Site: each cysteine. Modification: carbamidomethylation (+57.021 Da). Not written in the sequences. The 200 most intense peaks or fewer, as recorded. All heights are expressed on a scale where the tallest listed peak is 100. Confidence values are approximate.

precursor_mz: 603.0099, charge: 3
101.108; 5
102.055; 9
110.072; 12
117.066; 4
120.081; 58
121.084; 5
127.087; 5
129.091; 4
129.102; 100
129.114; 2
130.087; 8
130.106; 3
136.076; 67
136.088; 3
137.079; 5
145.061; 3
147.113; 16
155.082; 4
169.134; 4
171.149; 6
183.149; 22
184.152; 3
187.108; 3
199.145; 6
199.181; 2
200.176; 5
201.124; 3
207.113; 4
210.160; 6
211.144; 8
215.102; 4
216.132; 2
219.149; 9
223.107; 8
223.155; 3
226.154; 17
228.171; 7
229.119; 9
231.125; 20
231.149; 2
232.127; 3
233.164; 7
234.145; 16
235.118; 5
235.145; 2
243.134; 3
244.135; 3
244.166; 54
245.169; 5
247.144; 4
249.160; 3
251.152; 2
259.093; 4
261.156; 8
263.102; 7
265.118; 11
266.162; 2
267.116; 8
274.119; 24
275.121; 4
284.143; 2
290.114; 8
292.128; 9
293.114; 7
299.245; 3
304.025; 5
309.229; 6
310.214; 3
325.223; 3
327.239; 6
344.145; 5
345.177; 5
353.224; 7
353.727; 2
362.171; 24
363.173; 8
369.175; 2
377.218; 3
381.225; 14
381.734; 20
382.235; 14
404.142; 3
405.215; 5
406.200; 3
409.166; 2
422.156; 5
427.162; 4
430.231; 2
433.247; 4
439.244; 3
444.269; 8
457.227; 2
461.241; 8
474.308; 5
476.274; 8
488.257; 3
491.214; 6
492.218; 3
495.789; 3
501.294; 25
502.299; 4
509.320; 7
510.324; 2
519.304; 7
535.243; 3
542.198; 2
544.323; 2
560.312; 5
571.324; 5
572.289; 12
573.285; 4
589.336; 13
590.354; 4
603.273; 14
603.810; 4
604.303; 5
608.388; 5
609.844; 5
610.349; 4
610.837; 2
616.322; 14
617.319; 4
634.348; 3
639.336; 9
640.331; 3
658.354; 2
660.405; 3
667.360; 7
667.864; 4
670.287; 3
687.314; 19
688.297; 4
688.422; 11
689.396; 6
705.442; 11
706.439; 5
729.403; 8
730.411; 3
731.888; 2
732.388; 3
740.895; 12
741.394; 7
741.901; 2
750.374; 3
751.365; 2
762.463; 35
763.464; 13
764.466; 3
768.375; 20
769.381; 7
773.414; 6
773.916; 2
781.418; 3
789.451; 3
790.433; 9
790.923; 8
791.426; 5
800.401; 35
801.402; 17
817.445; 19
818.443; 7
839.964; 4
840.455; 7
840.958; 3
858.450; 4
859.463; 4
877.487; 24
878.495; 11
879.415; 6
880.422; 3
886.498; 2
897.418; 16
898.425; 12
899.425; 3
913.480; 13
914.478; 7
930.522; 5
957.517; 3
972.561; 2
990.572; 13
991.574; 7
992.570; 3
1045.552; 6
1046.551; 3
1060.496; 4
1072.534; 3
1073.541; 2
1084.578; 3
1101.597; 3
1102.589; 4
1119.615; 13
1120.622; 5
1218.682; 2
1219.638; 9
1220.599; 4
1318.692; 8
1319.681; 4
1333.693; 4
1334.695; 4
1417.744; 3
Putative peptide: KVVFDVELN[+0.9840]GPVKHPK - 99%
Molecular formula: C84H135N21O23; Source protein: YceI-like domain protein (HCBAA847_0086, A0AAI8QF86); Residues: 123-138; Measured neutral mass: 1806.008 Da; Residues the ladder does not order: none
Annotated peaks:
  101.108 a1
  102.055 imm(E)
  110.072 imm(H)
  120.081 imm(F)
  121.084 imm(F) 13C
  129.102 y1-H2O
  130.087 y1-NH3
  130.106 y1-H2O 13C
  147.113 y1
  200.176 a2
  210.160 b2-H2O
  211.144 b2-NH3
  226.154 y2-H2O
  228.171 b2
  244.166 y2
  245.169 y2 13C
  299.245 a3
  309.229 b3-H2O
  310.214 b3-NH3
  325.223 PVK internal
  327.239 b3
  344.145 DVE internal
  353.224 y6^2+
  353.727 y6^2+ 13C
  362.171 VFD internal
  363.173 VFD internal 13C
  369.175 N[+0.9840]GPV internal
  381.225 y3
  381.734 y7^2+
  382.235 y7^2+ 13C
  439.244 y8^2+
  457.227 DVEL internal
  461.241 VVFD internal
  474.308 b4
  491.214 FDVE internal
  492.218 FDVE internal 13C
  495.789 y9^2+
  509.320 y4
  510.324 y4 13C
  560.312 y10^2+
  571.324 b5-H2O
  589.336 b5
  608.388 y5
  609.844 y11^2+
  610.349 y11^2+ 13C
  658.354 y12-H2O^2+
  667.360 y12^2+
  667.864 y12^2+ 13C
  705.442 y6
  706.439 y6 13C
  731.888 y13-H2O^2+
  732.388 y13-NH3^2+
  740.895 y13^2+
  741.394 y13^2+ 13C
  741.901 y13^2+ 13C2
  762.463 y7
  763.464 y7 13C
  764.466 y7 13C2
  781.418 y14-H2O^2+
  789.451 a7
  790.433 y14^2+
  817.445 b7
  818.443 b7 13C
  839.964 y15^2+
  877.487 y8
  878.495 y8 13C
  930.522 b8
  990.572 y9
  991.574 y9 13C
  992.570 y9 13C2
  1045.552 b9
  1046.551 b9 13C
  1084.578 b10-H2O
  1101.597 y10-H2O
  1102.589 b10
  1119.615 y10
  1120.622 y10 13C
  1218.682 y11

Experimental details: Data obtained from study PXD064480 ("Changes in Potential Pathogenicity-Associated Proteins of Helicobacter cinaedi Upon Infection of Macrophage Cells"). The specimen is from Helicobacter cinaedi CCUG 18818 = ATCC BAA-847. Bacterial cells lysed in SDS/urea, reduced with DTT, alkylated with iodoacetamide, trypsin digested, StageTip desalted; nanoLC on 50 cm C18 column, Q Exactive HF-X DDA top-15 HCD; Mascot and X! Tandem search. Sample conditions: strain: ATCC BAA-847. The digestion used trypsin.